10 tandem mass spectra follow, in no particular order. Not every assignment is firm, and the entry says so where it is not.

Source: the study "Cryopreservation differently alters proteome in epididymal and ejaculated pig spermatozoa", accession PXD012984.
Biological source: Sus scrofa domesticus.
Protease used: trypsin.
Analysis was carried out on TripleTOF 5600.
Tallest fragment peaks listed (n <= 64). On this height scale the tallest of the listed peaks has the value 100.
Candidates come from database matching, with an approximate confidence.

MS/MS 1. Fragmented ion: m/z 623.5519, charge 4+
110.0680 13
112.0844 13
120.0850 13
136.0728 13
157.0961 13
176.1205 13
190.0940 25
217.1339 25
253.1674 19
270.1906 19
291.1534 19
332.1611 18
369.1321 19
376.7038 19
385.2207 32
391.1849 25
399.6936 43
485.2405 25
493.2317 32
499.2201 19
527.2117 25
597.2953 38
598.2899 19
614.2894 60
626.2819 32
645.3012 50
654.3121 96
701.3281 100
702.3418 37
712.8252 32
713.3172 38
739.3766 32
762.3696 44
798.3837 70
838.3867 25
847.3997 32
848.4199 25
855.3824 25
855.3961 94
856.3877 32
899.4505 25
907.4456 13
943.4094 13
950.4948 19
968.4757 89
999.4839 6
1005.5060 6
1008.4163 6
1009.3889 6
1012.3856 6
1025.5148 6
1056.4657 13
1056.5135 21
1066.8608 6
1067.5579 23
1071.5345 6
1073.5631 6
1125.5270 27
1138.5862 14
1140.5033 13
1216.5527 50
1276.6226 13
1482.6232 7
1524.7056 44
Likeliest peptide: unknown

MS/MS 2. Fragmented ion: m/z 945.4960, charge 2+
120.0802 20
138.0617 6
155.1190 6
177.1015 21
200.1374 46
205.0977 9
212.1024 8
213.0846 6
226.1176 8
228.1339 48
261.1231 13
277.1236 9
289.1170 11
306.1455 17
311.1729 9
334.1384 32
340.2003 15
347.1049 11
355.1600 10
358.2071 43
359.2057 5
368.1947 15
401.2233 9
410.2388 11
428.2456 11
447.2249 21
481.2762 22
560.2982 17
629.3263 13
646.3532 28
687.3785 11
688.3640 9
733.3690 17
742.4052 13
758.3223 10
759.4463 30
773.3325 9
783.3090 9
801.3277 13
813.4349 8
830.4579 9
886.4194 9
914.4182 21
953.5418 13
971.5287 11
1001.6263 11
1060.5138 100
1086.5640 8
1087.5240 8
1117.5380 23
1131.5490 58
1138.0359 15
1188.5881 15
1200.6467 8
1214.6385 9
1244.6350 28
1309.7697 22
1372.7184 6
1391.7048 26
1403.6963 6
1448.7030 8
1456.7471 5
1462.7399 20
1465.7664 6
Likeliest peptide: unidentified

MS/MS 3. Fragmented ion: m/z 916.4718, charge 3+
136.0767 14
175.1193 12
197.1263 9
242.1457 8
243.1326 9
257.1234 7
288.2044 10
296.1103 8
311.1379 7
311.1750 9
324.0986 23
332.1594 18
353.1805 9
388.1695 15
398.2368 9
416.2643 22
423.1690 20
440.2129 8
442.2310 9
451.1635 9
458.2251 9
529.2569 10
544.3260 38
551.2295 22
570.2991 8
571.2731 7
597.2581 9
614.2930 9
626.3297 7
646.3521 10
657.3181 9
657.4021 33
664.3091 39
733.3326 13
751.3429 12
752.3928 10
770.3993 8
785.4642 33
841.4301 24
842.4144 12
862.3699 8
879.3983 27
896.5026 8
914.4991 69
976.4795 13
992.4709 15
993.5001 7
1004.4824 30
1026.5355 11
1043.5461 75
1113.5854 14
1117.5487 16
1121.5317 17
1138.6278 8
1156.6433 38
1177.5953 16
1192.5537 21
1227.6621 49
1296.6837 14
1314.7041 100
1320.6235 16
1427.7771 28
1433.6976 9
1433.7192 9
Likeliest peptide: no reliable match

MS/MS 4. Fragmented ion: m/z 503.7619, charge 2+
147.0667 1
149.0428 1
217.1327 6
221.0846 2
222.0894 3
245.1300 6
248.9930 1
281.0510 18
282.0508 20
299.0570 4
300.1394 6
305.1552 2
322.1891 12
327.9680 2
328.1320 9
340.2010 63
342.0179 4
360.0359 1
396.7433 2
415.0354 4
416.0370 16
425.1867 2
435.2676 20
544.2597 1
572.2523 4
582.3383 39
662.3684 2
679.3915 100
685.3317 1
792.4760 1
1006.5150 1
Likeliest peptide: unknown

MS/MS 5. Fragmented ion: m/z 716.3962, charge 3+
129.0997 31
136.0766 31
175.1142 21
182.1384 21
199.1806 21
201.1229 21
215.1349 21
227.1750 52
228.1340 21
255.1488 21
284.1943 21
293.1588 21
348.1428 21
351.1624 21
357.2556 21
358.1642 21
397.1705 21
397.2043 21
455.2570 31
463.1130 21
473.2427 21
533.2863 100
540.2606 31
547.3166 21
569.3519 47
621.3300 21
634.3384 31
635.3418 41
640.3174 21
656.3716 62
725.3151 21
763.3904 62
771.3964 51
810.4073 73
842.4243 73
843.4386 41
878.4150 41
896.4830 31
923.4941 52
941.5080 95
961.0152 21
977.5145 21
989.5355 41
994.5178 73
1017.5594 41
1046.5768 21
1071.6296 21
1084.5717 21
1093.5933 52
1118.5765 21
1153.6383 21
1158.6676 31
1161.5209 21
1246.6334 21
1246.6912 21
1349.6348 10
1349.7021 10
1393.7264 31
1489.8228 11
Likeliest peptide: not identified

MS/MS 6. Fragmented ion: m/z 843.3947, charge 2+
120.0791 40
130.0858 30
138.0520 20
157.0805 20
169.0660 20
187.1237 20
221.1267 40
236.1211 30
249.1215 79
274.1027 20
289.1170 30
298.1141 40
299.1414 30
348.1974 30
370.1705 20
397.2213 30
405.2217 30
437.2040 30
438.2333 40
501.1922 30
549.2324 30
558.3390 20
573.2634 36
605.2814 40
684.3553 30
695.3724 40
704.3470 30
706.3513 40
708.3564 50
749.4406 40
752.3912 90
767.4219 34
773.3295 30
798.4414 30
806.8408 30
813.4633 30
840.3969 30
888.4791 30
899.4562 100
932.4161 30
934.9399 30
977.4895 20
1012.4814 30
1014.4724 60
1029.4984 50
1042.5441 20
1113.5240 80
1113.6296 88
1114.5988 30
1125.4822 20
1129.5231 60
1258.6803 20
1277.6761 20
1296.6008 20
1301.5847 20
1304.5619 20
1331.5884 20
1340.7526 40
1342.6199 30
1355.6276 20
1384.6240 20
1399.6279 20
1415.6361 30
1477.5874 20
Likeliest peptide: none found

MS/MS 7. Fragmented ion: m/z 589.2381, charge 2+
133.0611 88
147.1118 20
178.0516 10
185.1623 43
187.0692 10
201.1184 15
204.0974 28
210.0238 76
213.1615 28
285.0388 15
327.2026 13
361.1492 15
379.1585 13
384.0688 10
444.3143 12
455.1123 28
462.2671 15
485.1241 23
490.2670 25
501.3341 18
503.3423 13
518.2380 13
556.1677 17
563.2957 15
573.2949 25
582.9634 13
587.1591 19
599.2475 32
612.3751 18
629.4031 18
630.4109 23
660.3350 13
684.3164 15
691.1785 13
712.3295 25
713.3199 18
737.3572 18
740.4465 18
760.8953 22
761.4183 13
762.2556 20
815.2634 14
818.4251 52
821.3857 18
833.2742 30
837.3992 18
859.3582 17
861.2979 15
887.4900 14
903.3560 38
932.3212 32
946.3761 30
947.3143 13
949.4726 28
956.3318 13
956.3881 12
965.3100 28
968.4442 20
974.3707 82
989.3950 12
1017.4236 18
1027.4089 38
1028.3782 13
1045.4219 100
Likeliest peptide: not identified

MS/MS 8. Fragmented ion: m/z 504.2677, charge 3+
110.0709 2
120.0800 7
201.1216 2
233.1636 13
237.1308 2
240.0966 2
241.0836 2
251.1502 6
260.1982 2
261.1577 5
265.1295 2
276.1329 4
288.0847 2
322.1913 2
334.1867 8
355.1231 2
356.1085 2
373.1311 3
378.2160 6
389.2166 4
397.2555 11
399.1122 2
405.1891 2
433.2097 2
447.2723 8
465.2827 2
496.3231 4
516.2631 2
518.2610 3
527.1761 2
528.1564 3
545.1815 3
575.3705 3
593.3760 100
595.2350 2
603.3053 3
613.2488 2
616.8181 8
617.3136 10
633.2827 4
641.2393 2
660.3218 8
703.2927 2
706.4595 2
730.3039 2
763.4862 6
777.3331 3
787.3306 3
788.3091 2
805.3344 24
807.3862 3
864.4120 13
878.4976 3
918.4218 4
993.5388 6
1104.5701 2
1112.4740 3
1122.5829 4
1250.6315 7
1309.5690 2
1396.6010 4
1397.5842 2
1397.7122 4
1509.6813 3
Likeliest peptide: none found

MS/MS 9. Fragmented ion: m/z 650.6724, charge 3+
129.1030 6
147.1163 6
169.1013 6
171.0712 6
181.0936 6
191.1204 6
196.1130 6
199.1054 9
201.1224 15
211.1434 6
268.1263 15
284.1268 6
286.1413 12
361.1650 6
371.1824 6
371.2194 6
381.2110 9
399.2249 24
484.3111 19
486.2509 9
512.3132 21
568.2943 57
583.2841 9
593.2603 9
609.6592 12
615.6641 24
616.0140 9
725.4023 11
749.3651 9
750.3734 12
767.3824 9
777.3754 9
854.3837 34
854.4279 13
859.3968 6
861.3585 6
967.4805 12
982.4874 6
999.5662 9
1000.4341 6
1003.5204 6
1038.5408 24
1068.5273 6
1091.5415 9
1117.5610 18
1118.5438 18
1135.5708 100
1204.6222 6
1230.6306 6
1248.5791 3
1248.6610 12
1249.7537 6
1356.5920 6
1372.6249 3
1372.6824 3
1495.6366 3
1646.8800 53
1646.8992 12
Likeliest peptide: no confident match

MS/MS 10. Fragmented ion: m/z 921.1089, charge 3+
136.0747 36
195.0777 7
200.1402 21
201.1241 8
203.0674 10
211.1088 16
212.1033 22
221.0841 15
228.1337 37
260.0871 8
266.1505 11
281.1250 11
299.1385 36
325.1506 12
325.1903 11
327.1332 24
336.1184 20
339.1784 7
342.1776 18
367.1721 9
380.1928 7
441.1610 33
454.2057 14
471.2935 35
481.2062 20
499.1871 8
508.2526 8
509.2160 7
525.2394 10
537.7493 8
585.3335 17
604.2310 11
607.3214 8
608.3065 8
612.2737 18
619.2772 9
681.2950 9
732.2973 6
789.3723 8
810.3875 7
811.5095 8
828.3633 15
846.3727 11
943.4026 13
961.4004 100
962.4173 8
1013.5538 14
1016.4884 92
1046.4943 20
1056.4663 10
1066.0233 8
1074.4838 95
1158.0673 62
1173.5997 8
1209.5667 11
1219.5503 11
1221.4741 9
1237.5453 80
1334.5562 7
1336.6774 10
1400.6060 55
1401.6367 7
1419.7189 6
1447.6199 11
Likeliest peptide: no reliable match